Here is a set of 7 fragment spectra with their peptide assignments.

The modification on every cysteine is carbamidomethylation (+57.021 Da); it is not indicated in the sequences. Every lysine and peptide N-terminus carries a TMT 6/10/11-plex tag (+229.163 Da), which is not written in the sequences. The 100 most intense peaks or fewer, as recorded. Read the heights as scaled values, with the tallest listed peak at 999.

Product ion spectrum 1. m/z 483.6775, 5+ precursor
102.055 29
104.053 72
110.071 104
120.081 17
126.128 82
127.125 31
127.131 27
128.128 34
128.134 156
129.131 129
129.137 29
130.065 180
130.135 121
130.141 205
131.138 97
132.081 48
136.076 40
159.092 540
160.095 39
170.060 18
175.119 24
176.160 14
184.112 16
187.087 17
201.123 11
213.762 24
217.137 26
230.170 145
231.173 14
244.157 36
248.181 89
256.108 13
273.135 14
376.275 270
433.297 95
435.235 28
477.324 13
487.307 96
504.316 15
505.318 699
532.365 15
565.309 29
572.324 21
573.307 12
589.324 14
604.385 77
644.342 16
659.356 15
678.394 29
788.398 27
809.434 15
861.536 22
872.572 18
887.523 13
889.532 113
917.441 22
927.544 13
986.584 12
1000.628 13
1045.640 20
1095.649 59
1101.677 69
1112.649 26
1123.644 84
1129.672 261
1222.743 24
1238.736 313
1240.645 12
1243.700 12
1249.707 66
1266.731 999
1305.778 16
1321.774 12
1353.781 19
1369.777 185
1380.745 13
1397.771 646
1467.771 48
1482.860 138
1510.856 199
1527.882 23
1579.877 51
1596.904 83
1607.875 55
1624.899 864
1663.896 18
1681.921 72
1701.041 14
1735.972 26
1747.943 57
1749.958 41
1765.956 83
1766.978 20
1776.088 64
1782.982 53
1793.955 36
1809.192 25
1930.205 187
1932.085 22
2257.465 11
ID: RKEQEHMINWVEK - almost certain
Peaks accounted for: 376.275 (y1+) | 505.318 (y2+) | 604.385 (y3+) | 872.572 (b3+) | 1000.628 (b4+) | 1129.672 (b5+) | 1266.731 (b6+) | 1397.771 (b7+) | 1510.856 (b8+) | 1624.899 (b9+) | 487.307 (y2-H2O+) | 244.157 (y2-H2O++) | 1112.649 (b5-NH3+) | 1249.707 (b6-NH3+) | 1380.745 (b7-NH3+) | 1607.875 (b9-NH3+) | 1793.955 (b10-NH3+) | 1101.677 (a5+) | 1238.736 (a6+) | 1369.777 (a7+) | 1482.860 (a8+) | 1596.904 (a9+) | 102.055 (E immonium) | 104.053 (M immonium) | 110.071 (H immonium) | 159.092 (W immonium) | 230.170 (whole tag) | 126.128 (tag reporter) | 127.125 (tag reporter) | 127.131 (tag reporter) | 128.128 (tag reporter) | 128.134 (tag reporter) | 129.131 (tag reporter) | 129.137 (tag reporter) | 130.135 (tag reporter) | 130.141 (tag reporter) | 131.138 (tag reporter) | 160.095 (W immonium M+1) | 231.173 (whole tag M+1)

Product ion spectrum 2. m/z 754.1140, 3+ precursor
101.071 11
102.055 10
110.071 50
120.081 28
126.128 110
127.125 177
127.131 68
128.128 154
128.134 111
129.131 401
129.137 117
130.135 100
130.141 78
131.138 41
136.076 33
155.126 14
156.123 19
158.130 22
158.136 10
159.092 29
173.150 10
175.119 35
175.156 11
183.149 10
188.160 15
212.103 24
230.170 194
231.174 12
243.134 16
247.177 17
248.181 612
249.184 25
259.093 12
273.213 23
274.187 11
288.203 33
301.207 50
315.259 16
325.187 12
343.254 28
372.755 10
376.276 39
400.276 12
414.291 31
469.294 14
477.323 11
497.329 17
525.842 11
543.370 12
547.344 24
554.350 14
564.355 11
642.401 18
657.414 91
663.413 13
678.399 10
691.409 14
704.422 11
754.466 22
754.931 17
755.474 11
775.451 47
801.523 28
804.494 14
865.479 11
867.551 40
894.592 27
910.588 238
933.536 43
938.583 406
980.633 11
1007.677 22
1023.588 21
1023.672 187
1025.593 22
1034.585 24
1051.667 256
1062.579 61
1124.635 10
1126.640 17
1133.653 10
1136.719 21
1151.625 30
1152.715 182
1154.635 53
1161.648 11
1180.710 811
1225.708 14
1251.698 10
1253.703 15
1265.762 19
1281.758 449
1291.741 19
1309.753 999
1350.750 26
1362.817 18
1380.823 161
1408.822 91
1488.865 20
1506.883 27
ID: LLSNPLLQTYLPNSTK - highly likely
Peaks accounted for: 376.276 (y1+) | 477.323 (y2+) | 564.355 (y3+) | 678.399 (y4+) | 775.451 (y5+) | 1506.883 (y11+) | 343.254 (b1+) | 543.370 (b3+) | 657.414 (b4+) | 867.551 (b6+) | 980.633 (b7+) | 1488.865 (y11-H2O+) | 315.259 (a1+) | 101.071 (Q immonium) | 136.076 (Y immonium) | 230.170 (whole tag) | 126.128 (tag reporter) | 127.125 (tag reporter) | 127.131 (tag reporter) | 128.128 (tag reporter) | 128.134 (tag reporter) | 129.131 (tag reporter) | 129.137 (tag reporter) | 130.135 (tag reporter) | 130.141 (tag reporter) | 131.138 (tag reporter) | 231.174 (whole tag M+1)

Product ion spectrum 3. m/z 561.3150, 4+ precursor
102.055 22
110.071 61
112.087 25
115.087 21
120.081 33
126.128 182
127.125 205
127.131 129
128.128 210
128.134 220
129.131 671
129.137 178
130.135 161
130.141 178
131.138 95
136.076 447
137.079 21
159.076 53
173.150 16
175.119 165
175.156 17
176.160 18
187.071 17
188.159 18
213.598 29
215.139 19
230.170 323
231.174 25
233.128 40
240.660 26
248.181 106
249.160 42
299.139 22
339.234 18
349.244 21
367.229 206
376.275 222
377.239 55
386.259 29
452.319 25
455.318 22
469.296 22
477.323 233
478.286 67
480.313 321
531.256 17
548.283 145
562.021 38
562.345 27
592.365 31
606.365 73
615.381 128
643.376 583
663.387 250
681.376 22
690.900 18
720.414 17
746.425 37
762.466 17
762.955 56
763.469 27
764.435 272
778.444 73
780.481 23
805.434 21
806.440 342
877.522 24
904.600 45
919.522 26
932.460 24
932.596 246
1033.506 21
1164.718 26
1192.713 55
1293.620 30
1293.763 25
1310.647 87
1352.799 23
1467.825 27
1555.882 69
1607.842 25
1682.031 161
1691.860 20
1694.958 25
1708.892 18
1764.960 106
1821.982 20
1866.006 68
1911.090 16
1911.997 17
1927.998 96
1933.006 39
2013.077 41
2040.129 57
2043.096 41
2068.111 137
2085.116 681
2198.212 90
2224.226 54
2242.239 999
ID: FTPKPYTSSARPFER - almost certain
Peaks accounted for: 175.119 (y1+) | 548.283 (y4+) | 1310.647 (y11+) | 1764.960 (y13+) | 1866.006 (y14+) | 377.239 (b1+) | 478.286 (b2+) | 932.596 (b4+) | 1192.713 (b6+) | 1293.763 (b7+) | 690.900 (b8++) | 1467.825 (b9+) | 1694.958 (b11+) | 2068.111 (b14+) | 531.256 (y4-NH3+) | 932.460 (y8-NH3+) | 1033.506 (y9-NH3+) | 1293.620 (y11-NH3+) | 349.244 (a1+) | 904.600 (a4+) | 1164.718 (a6+) | 2040.129 (a14+) | 2242.239 (parent+) | 102.055 (E immonium) | 112.087 (R-NH3 immonium) | 120.081 (F immonium) | 136.076 (Y immonium) | 230.170 (whole tag) | 126.128 (tag reporter) | 127.125 (tag reporter) | 127.131 (tag reporter) | 128.128 (tag reporter) | 128.134 (tag reporter) | 129.131 (tag reporter) | 129.137 (tag reporter) | 130.135 (tag reporter) | 130.141 (tag reporter) | 131.138 (tag reporter) | 137.079 (Y immonium M+1) | 231.174 (whole tag M+1)

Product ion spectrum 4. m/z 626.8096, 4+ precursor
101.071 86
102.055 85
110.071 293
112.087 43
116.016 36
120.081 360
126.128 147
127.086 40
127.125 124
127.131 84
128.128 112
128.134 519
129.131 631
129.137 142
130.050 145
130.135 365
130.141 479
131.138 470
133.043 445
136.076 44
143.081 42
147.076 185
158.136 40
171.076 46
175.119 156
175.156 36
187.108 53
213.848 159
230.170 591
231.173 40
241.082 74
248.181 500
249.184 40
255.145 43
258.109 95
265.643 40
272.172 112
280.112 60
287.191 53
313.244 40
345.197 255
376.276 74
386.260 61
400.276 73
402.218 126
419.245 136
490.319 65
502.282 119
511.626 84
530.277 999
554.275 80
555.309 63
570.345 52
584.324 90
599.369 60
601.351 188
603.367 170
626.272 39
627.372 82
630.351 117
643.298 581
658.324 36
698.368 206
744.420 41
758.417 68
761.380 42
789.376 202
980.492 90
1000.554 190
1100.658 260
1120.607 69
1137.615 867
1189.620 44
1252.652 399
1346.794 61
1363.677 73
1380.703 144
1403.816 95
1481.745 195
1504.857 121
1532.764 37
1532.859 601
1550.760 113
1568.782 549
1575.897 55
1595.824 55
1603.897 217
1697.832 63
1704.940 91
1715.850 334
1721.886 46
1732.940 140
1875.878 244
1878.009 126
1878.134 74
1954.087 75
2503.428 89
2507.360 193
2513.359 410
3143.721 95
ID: NGQVCFSTQDHKPCNPR at M+1 - highly likely
Peaks accounted for: 175.119 (y1+) | 272.172 (y2+) | 643.298 (y5+) | 1000.554 (y6+) | 1137.615 (y7+) | 1252.652 (y8+) | 1380.703 (y9+) | 1481.745 (y10+) | 1568.782 (y11+) | 1715.850 (y12+) | 1875.878 (y13+) | 255.145 (y2-NH3+) | 1363.677 (y9-NH3+) | 1550.760 (y11-H2O+) | 1697.832 (y12-H2O+) | 101.071 (Q immonium) | 110.071 (H immonium) | 112.087 (R-NH3 immonium) | 120.081 (F immonium) | 133.043 (C(cam) immonium) | 230.170 (whole tag) | 126.128 (tag reporter) | 127.125 (tag reporter) | 127.131 (tag reporter) | 128.128 (tag reporter) | 128.134 (tag reporter) | 129.131 (tag reporter) | 129.137 (tag reporter) | 130.135 (tag reporter) | 130.141 (tag reporter) | 131.138 (tag reporter) | 231.173 (whole tag M+1)

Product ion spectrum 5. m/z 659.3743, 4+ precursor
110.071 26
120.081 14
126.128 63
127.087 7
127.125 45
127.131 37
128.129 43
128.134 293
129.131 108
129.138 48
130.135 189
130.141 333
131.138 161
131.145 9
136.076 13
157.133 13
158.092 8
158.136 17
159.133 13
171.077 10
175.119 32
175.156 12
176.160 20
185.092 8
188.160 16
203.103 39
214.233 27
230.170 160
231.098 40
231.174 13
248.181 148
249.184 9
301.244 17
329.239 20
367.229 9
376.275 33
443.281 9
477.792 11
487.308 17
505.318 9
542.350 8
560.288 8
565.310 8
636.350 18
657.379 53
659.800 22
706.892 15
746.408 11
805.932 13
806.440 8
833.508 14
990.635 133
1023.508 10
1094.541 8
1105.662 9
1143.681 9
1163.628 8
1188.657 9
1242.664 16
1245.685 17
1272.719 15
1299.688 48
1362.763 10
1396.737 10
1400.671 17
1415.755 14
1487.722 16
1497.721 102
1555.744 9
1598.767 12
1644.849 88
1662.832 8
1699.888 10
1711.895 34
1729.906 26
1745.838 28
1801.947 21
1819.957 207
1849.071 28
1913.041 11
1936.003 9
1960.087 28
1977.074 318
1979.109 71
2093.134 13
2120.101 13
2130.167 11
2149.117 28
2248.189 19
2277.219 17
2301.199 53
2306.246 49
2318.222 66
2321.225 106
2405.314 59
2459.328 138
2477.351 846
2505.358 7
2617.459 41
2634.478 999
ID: VNVDEKEEQDQKEK - highly likely
Peaks accounted for: 376.275 (y1+) | 505.318 (y2+) | 990.635 (y4+) | 1105.662 (y5+) | 1362.763 (y7+) | 746.408 (y8++) | 1849.071 (y9+) | 2093.134 (y11+) | 2306.246 (y13+) | 329.239 (b1+) | 443.281 (b2+) | 542.350 (b3+) | 657.379 (b4+) | 1143.681 (b6+) | 1272.719 (b7+) | 1644.849 (b10+) | 2130.167 (b12+) | 487.308 (y2-H2O+) | 1960.087 (y10-H2O+) | 301.244 (a1+) | 2634.478 (parent+) | 230.170 (whole tag) | 126.128 (tag reporter) | 127.125 (tag reporter) | 127.131 (tag reporter) | 128.129 (tag reporter) | 128.134 (tag reporter) | 129.131 (tag reporter) | 129.138 (tag reporter) | 130.135 (tag reporter) | 130.141 (tag reporter) | 131.138 (tag reporter) | 131.145 (tag reporter) | 231.174 (whole tag M+1)

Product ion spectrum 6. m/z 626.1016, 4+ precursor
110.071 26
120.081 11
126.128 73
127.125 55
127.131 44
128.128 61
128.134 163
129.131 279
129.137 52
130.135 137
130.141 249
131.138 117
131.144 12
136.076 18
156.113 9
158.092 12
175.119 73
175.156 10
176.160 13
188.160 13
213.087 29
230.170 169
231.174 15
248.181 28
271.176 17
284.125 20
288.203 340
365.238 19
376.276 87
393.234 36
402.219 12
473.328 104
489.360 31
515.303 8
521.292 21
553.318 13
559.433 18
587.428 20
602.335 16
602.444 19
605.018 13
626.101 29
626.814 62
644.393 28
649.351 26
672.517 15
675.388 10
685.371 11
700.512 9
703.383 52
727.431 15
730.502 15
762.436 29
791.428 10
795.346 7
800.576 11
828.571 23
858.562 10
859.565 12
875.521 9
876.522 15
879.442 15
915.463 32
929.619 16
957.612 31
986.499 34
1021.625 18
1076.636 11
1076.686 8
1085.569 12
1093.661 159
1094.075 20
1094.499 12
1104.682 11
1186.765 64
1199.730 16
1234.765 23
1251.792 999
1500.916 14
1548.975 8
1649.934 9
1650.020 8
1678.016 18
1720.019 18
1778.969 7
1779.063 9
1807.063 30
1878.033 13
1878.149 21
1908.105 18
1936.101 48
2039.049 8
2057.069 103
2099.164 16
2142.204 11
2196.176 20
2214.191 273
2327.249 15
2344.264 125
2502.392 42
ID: KLQEFSKEEEYDIR - almost certain
Peaks accounted for: 175.119 (y1+) | 288.203 (y2+) | 587.428 (b1+) | 700.512 (b2+) | 828.571 (b3+) | 957.612 (b4+) | 1104.682 (b5+) | 1548.975 (b7+) | 1678.016 (b8+) | 1807.063 (b9+) | 1936.101 (b10+) | 2099.164 (b11+) | 2214.191 (b12+) | 158.092 (y1-NH3+) | 271.176 (y2-NH3+) | 2196.176 (b12-H2O+) | 559.433 (a1+) | 672.517 (a2+) | 800.576 (a3+) | 929.619 (a4+) | 1076.686 (a5+) | 1650.020 (a8+) | 1779.063 (a9+) | 1908.105 (a10+) | 626.101 (parent++++) | 703.383 (int. SKEE) | 120.081 (F immonium) | 136.076 (Y immonium) | 230.170 (whole tag) | 126.128 (tag reporter) | 127.125 (tag reporter) | 127.131 (tag reporter) | 128.128 (tag reporter) | 128.134 (tag reporter) | 129.131 (tag reporter) | 129.137 (tag reporter) | 130.135 (tag reporter) | 130.141 (tag reporter) | 131.138 (tag reporter) | 131.144 (tag reporter) | 231.174 (whole tag M+1)

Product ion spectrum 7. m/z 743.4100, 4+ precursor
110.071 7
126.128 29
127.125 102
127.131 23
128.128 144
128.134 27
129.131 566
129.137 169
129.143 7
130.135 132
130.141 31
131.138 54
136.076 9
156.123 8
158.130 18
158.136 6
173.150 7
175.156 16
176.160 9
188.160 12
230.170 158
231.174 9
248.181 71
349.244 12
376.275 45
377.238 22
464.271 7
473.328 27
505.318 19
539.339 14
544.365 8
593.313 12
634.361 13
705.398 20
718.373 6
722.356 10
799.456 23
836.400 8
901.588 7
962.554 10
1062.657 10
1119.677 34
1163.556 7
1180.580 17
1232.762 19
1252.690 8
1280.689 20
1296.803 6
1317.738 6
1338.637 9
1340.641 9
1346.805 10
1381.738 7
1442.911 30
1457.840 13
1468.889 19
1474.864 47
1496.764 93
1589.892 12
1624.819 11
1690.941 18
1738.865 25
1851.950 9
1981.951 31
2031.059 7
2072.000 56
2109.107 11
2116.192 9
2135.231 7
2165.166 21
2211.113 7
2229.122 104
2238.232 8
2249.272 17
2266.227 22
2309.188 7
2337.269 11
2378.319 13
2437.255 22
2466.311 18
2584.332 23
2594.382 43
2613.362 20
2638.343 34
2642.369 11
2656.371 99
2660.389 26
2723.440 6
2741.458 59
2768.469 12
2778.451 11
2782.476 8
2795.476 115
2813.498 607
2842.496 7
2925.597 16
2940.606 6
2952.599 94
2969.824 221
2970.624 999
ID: FSEENSKTDQNLGKAEEK - almost certain
Peaks accounted for: 376.275 (y1+) | 505.318 (y2+) | 634.361 (y3+) | 705.398 (y4+) | 1062.657 (y5+) | 1119.677 (y6+) | 1232.762 (y7+) | 1346.805 (y8+) | 1474.864 (y9+) | 1589.892 (y10+) | 1690.941 (y11+) | 2135.231 (y13+) | 2249.272 (y14+) | 2378.319 (y15+) | 2594.382 (y17+) | 377.238 (b1+) | 464.271 (b2+) | 593.313 (b3+) | 722.356 (b4+) | 836.400 (b5+) | 1280.689 (b7+) | 1381.738 (b8+) | 1496.764 (b9+) | 1624.819 (b10+) | 1738.865 (b11+) | 1851.950 (b12+) | 2266.227 (b14+) | 2337.269 (b15+) | 2466.311 (b16+) | 1457.840 (y9-NH3+) | 349.244 (a1+) | 1252.690 (a7+) | 2238.232 (a14+) | 2970.624 (parent+) | 230.170 (whole tag) | 126.128 (tag reporter) | 127.125 (tag reporter) | 127.131 (tag reporter) | 128.128 (tag reporter) | 128.134 (tag reporter) | 129.131 (tag reporter) | 129.137 (tag reporter) | 129.143 (tag reporter) | 130.135 (tag reporter) | 130.141 (tag reporter) | 131.138 (tag reporter) | 231.174 (whole tag M+1)

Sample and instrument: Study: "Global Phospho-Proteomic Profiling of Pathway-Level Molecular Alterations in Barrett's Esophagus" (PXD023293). In terms of species, the sample is from Homo sapiens. Pilot study mapping proteome and phosphoproteome changes in Barrett's esophagus lesions versus paired adjacent normal squamous tissue and biopsies from non-Barrett's patients. Two cohorts of ten biopsies each (discovery, deeply fractionated; validation, shallow) were TMT-multiplexed, with phosphopeptide enrichment. Enzymatic digestion was performed using trypsin. Recorded on Q Exactive HF-X. Note that fragments of known charge are reported as if singly charged.